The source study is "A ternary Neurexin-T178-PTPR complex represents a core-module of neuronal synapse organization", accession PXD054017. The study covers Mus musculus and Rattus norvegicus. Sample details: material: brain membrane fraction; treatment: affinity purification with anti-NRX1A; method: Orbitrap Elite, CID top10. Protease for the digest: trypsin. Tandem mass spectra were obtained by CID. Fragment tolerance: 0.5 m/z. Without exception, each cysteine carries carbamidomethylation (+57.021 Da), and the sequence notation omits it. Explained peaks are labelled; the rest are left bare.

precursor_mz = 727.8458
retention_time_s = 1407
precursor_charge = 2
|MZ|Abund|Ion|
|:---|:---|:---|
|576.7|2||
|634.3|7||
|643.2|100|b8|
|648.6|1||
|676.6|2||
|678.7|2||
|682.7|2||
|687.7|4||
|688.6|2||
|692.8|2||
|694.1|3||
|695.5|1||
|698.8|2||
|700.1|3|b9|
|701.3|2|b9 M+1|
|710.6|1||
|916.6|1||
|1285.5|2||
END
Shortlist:
1. GEAGGVATGGPQGPGDK: 60%
Measured neutral mass: 1453.677 Da